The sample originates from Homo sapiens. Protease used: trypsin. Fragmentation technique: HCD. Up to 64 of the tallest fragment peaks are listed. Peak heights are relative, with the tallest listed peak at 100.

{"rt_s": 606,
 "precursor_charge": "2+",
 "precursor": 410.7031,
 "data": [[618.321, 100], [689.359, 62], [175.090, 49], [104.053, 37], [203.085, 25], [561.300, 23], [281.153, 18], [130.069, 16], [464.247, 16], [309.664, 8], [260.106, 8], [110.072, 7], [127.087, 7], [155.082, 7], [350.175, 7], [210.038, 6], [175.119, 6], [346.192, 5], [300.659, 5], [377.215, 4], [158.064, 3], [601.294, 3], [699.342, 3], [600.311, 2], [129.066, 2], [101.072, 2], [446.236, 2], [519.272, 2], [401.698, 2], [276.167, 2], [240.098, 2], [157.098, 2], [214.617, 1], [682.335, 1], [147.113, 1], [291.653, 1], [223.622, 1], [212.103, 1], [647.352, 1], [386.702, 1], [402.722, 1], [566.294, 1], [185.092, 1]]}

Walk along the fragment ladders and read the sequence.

Precursor m/z 410.7031, charge 2+, neutral mass 819.392 Da.

y series read C-terminus first; origin at water plus a proton (19.018):
y1 175.119: +156.101 = R
y2 276.167: +101.048 = T
y3 377.215: +101.048 = T
y4 464.247: +87.032 = S
y5 561.300: +97.053 = P
y6 618.321: +57.021 = G
y7 689.359: +71.038 = A
From: last y ion; to: whole peptide (MH+); difference: 131.04 = M

Series: b; read from: N-terminus; start: a proton (1.007):
b2 203.085: +202.078 = a gap that may be A + M, or D + S, or T + T (this step gives no order)
b3 260.106: +57.021 = G

The peptide that matches is MAGPSTTR, with a calculated mass of 819.391 Da.

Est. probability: 0.99
Assigned peaks:
ion	m/z
y6	618.321
y7	689.359
a2	175.090
M immonium	104.053
b2	203.085
y5	561.300
y5^2	281.153
y4	464.247
y6^2	309.664
b3	260.106
int GP-CO	127.087
int GP	155.082
y1	175.119
y6-H2O^2	300.659
y3	377.215
y6-NH3	601.294
y6-H2O	600.311
int AG	129.066
int AG-CO	101.072
y4-H2O	446.236
p-H2O^2	401.698
y2	276.167
int PS-CO	157.098
y4-H2O^2	223.622
int PS	185.092